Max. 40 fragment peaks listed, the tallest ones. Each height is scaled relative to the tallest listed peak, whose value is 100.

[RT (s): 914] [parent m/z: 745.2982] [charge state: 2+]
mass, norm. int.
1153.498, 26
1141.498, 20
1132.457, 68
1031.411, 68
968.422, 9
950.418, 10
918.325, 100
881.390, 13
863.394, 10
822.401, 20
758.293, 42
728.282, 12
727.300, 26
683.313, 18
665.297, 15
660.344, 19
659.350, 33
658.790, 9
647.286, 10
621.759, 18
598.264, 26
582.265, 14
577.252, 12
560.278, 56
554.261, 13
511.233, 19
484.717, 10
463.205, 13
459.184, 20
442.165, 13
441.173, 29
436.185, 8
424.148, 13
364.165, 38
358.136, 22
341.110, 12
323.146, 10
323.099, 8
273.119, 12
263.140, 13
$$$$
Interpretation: DNQTLC[Carbamidomethyl]C[Carbamidomethyl]SFC[Carbamidomethyl]GK [almost certain, 99%]
Mods: carbamidomethylation on C6, carbamidomethylation on C7 and carbamidomethylation on C10; Chemical formula: C58H92N18O22S3; Intensity explained: 52%; Cleavages seen: 7 of 11; Taxon: Myxococcus xanthus; Measured neutral mass: 1488.582 Da
Peak annotations: 341.11 -> b(3)-NH3, 358.14 -> b(3), 364.17 -> y(3), 441.17 -> b(4)-H2O, 459.18 -> b(4), 511.23 -> y(4), 554.26 -> b(5)-H2O, 598.26 -> y(5), 621.76 -> y(10)-H2O++, 758.29 -> y(6), 918.33 -> y(7), 1031.41 -> y(8), 1132.46 -> y(9)

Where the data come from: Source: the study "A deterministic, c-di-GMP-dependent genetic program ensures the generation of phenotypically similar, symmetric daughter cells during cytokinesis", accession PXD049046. The sample was obtained from Myxococcus xanthus. The study asks how the diguanylate cyclase DmxA is recruited to the cell division site in Myxococcus xanthus and how its cytokinesis-timed c-di-GMP burst yields phenotypically similar daughter cells. Proximity labelling with miniTurbo-tagged baits (DmxA, FtsK) versus an sfGFP-miniTurbo control was used in cephalexin-treated cells to find divisome partners. enzyme=trypsin. Spectra were acquired by HCD fragmentation; the instrument was Orbitrap Exploris 480.